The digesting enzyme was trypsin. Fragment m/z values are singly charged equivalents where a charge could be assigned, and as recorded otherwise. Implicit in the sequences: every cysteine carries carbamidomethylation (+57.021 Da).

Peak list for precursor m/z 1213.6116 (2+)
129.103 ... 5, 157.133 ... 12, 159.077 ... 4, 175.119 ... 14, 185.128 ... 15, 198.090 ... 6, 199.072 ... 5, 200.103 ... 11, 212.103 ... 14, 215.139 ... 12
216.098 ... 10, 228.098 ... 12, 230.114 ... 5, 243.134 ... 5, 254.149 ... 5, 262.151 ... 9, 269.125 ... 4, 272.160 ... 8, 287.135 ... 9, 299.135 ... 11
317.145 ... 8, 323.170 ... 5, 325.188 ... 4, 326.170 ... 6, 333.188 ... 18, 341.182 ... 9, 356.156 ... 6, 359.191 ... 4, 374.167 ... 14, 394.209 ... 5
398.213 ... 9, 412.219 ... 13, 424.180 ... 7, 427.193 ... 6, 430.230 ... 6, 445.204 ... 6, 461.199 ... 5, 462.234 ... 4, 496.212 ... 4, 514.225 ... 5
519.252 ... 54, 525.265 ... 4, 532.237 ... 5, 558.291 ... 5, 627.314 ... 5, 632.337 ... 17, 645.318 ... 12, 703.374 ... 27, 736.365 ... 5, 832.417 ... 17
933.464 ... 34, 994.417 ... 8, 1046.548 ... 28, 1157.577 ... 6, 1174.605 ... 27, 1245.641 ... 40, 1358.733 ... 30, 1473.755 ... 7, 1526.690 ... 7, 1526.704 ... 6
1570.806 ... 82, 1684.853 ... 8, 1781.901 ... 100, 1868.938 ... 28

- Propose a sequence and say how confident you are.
  - AISSAQSPNPDLAQLTEAIGEASR	99%

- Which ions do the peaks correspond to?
  a2 = 157.133, int SA = 159.077, y1 = 175.119, b2 = 185.128, int AQ = 200.103, int PN = 212.103, int LT = 215.139, int QS = 216.098, b3-18 = 254.149, y2 = 262.151, int SAQ-18 = 269.125, b3 = 272.160, int SAQ = 287.135, int SPN = 299.135, int PDL = 326.170, y3 = 333.188, b4-18 = 341.182, b4 = 359.191, int SSAQ = 374.167, b5-18 = 412.219, int PNPD = 424.180, int QSPN = 427.193, b5 = 430.230, y4-17 = 445.204, y4 = 462.234, y5 = 519.252, int PDLAQ = 525.265, b6 = 558.291, b7-18 = 627.314, y6 = 632.337, b7 = 645.318, y7 = 703.374, y8 = 832.417, y9 = 933.464, y10 = 1046.548, y11-17 = 1157.577, y11 = 1174.605, y12 = 1245.641, y13 = 1358.733, y14 = 1473.755, y15 = 1570.806, y16 = 1684.853, y17 = 1781.901, y18 = 1868.938

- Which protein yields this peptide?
  RNA-binding protein 45 (LOC118262478, A0A9R0CUK6, Spodoptera frugiperda), residues 326 to 349 (shared; other genes: 1).

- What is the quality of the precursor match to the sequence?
  The computed m/z is 1213.6115; the error is therefore +0.1 ppm.

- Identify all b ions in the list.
  b2, b3, b4, b5, b6 and b7.